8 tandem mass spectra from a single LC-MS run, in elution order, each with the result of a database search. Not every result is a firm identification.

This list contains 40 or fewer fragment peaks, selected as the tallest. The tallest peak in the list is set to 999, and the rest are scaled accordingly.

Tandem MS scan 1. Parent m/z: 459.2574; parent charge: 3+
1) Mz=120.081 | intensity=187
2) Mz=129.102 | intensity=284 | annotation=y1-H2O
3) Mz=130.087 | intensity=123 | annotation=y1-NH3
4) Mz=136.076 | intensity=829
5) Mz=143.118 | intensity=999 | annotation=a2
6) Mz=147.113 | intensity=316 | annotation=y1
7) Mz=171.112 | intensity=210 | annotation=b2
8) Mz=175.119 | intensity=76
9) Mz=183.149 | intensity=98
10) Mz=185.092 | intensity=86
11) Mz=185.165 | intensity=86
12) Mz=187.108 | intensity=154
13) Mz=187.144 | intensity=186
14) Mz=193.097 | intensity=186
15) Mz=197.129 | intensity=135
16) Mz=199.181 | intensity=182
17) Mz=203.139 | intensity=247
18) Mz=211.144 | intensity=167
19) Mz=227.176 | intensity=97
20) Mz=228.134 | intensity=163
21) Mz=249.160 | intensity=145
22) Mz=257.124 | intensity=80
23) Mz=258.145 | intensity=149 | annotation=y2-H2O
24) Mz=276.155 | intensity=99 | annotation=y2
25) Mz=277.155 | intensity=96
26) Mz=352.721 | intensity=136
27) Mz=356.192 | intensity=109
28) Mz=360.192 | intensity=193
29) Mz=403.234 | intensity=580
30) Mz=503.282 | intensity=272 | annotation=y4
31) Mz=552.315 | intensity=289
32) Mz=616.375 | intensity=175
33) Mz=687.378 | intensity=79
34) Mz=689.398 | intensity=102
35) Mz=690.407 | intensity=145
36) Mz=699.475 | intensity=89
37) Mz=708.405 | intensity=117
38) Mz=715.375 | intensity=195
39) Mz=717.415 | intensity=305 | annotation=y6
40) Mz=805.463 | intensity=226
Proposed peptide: GIETSGLTLNLEK picked at isotope +1
Match probability: 99%
Alternatives: none in contention
Formula: C59H103N15O22; Explained intensity: 33%; Backbone bonds with an ion: 5 of 12

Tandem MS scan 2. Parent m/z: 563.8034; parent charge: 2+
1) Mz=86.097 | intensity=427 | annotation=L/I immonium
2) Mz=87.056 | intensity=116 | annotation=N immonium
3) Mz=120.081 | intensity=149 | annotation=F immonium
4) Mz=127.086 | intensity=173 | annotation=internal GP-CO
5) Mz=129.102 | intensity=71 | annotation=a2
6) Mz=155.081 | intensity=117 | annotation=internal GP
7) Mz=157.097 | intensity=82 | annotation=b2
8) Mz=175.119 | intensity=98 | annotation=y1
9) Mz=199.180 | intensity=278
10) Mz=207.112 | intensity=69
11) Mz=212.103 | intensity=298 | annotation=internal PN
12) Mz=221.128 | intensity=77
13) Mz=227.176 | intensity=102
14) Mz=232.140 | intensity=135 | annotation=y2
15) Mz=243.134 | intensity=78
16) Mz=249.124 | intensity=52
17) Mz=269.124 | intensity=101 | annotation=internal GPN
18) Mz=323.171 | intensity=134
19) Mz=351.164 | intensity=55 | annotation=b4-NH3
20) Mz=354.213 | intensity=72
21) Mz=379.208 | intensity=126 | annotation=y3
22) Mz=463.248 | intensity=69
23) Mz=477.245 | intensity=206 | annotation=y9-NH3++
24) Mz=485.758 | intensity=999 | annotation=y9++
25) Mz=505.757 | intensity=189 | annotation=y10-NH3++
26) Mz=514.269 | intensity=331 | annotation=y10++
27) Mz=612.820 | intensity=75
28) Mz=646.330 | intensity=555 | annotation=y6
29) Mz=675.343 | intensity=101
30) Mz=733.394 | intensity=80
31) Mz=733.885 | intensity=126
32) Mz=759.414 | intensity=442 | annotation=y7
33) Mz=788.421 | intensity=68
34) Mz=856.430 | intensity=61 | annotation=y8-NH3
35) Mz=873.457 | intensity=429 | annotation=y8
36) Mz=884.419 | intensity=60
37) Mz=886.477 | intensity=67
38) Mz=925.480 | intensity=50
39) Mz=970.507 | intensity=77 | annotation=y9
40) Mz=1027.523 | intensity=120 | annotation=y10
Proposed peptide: VGPNLN(-nh3)GLFGR
Match probability: 70%
Alternatives: none of these, 30%

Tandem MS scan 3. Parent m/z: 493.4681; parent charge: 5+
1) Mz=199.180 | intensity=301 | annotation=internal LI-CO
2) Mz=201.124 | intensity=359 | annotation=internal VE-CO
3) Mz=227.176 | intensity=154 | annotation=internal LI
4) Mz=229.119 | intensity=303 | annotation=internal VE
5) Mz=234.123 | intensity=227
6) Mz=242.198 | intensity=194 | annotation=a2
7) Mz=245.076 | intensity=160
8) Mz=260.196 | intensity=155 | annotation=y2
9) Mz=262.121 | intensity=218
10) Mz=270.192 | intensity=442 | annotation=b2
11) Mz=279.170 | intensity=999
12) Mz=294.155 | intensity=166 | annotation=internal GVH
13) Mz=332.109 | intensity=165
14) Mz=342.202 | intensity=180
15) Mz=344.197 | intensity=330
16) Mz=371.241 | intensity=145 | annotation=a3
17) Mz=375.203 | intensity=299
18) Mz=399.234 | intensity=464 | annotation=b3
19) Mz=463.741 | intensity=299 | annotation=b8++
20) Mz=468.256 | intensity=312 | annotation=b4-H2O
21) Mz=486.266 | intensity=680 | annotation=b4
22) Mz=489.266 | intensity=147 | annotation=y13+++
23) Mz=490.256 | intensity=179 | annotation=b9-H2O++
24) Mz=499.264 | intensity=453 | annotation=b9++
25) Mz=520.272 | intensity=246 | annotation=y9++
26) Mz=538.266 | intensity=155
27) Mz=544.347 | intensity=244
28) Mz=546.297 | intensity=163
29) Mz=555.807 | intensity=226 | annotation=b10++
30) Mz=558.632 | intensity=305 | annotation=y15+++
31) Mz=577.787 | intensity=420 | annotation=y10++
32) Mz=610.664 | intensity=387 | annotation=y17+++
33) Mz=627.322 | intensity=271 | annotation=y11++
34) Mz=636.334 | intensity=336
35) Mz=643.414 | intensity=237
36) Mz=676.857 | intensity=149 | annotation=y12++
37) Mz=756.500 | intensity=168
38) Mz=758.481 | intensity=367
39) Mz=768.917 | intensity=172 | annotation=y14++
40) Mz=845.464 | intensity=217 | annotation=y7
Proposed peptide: RIESFGVHAIVVDGHDVEELIK picked at isotope +1
Match probability: 99%
Alternatives: none in contention
Formula: C110H176N30O34; Explained intensity: 63%; Backbone bonds with an ion: 13 of 21

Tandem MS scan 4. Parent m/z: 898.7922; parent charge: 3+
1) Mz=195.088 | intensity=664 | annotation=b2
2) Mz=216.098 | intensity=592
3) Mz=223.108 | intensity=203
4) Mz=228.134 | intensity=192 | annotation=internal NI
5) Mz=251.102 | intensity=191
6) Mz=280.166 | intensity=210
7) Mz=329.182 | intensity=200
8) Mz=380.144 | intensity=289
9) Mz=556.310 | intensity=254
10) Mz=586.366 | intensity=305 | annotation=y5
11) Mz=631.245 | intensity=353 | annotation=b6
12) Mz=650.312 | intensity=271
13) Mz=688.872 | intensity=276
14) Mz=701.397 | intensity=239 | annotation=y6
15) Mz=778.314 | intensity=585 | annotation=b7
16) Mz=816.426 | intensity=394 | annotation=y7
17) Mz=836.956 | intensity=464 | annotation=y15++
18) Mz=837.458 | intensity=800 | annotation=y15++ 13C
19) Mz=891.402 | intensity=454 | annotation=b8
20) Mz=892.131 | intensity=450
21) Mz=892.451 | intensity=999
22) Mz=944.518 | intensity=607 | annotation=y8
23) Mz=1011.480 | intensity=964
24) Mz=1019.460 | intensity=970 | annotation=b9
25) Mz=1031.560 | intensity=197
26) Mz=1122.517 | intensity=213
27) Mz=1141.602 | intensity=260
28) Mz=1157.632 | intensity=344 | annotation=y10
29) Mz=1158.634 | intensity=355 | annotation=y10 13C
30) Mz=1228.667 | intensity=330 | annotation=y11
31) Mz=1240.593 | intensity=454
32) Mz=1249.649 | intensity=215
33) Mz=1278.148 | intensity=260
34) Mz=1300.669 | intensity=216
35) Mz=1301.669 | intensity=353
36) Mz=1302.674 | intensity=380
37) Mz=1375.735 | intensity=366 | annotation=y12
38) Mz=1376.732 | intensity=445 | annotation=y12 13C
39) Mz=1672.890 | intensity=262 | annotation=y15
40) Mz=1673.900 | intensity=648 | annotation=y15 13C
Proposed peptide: HGSEGYFLQPTVFANVKDDNIIAR picked at isotope +3
Match probability: 98%
Alternatives: none in contention
Formula: C121H183N33O37; Explained intensity: 54%; Backbone bonds with an ion: 12 of 23

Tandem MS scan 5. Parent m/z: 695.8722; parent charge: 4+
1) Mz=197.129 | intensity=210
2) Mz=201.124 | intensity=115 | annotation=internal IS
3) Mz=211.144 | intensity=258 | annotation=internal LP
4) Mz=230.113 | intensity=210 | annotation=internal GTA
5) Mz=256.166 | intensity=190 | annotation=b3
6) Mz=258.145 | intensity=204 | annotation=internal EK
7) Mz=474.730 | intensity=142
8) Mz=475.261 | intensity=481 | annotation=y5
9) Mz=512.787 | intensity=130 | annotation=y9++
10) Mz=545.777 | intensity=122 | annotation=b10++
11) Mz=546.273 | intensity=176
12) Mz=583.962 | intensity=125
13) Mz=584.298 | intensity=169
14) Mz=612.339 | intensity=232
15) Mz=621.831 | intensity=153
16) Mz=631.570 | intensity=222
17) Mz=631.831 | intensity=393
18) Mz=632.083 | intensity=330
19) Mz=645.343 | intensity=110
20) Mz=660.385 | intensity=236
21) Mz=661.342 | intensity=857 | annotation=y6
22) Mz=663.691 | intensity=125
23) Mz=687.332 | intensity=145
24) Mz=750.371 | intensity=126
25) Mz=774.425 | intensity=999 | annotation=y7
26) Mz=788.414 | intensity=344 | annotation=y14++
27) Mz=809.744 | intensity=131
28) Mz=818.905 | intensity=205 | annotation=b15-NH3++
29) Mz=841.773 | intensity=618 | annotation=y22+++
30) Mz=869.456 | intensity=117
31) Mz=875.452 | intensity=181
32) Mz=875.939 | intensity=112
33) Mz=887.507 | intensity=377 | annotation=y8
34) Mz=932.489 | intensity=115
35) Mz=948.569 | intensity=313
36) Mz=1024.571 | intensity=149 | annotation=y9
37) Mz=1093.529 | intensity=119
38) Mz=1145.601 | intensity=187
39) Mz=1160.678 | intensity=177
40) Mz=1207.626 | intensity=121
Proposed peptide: AALPIEKDDHISSIYTHILWGTAAR picked at isotope +2
Match probability: 90%
Alternatives: none in contention
Formula: C126H196N34O37; Explained intensity: 54%; Backbone bonds with an ion: 8 of 24

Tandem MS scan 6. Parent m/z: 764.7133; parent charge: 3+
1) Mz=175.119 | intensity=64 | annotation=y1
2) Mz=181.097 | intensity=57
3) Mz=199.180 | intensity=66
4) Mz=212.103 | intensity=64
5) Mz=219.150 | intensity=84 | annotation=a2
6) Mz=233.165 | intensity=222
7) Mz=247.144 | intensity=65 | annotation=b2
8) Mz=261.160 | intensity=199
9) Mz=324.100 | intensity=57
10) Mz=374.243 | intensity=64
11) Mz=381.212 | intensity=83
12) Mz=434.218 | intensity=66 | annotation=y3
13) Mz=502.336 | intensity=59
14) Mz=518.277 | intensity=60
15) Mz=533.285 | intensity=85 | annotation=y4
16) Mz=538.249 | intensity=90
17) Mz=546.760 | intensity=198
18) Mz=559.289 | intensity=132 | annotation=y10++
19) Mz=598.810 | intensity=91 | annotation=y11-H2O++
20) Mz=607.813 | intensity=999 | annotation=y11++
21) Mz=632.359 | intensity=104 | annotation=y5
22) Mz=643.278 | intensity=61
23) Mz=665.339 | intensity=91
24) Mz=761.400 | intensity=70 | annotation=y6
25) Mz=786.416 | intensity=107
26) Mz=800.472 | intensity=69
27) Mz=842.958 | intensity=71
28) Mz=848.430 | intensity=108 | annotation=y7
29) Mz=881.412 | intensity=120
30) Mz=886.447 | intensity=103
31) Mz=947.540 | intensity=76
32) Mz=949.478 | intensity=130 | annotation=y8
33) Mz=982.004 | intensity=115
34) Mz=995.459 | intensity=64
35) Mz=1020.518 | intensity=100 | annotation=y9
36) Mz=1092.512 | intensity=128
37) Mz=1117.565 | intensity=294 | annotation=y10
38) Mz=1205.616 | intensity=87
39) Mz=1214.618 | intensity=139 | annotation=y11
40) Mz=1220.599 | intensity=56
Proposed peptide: VFAENC(cam)VGLSPPATSEVVQMR picked at isotope +1
Match probability: 98%
Alternatives: none in contention
Formula: C98H159N27O32S2; Explained intensity: 52%; Backbone bonds with an ion: 11 of 20

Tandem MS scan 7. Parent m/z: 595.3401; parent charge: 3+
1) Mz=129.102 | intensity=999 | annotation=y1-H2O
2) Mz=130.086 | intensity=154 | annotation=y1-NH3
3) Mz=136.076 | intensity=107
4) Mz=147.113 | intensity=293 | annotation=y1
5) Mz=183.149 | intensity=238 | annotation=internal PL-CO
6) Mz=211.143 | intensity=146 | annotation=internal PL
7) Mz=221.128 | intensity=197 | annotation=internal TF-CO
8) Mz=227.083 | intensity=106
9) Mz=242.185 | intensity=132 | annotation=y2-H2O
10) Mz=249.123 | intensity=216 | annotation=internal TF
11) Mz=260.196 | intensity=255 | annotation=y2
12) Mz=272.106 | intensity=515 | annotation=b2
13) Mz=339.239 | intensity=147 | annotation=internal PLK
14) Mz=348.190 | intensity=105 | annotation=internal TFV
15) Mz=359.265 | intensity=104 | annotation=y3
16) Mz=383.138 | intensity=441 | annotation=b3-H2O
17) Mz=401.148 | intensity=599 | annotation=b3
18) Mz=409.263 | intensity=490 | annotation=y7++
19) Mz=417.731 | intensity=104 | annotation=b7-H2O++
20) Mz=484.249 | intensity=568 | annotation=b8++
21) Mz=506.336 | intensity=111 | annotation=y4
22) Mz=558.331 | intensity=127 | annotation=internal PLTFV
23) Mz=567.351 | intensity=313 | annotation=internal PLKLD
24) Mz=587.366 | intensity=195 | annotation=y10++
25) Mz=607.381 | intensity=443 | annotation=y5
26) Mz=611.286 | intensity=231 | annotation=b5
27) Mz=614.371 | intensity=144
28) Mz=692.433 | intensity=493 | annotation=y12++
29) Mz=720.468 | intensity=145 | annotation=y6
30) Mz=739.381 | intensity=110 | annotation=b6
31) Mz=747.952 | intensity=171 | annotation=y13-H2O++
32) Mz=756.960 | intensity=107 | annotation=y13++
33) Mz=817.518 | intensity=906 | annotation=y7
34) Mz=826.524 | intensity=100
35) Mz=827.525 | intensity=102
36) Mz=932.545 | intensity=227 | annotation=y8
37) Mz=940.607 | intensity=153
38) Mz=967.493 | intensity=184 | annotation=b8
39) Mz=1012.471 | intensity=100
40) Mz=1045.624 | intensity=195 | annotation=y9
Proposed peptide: C(pyrocam)KEPLKLDPLTFVLK
Match probability: 75%
Alternatives: none of these, 25%

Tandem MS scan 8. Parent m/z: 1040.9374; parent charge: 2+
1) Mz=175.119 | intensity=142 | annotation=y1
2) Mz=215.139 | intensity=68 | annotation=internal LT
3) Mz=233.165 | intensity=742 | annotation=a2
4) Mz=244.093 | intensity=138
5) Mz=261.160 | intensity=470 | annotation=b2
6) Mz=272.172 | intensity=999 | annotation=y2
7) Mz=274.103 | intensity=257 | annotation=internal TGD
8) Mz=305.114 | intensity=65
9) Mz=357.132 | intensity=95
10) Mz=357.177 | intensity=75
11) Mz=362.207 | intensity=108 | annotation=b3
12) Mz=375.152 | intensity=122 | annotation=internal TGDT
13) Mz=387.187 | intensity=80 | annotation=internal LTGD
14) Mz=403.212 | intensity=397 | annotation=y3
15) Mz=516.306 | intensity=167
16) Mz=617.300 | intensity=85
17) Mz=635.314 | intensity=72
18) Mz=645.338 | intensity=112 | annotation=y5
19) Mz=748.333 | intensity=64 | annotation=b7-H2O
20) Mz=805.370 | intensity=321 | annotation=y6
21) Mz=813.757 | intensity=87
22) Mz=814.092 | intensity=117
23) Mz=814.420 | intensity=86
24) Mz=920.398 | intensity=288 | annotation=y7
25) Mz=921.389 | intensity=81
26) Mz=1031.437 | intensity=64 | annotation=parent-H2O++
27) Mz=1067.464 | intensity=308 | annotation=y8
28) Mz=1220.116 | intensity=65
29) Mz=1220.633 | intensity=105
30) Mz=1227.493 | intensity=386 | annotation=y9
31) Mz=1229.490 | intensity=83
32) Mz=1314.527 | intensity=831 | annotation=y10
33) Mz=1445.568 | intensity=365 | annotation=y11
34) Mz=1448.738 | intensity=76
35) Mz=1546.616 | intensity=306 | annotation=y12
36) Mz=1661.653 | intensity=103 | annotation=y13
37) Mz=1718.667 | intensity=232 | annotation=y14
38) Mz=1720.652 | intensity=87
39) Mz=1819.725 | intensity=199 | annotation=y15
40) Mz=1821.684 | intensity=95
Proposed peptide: FLTGDTMSC(cam)FDC(cam)ELMPR picked at isotope +1
Match probability: 99%
Alternatives: none in contention
Formula: C87H134N22O29S4; Explained intensity: 82%; Backbone bonds with an ion: 14 of 16

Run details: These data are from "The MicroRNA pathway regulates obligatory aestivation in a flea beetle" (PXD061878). The sample derives from Psylliodes chrysocephalus. Protease: trypsin. The peptide ions were fragmented by HCD; the mass spectrometer was Q Exactive.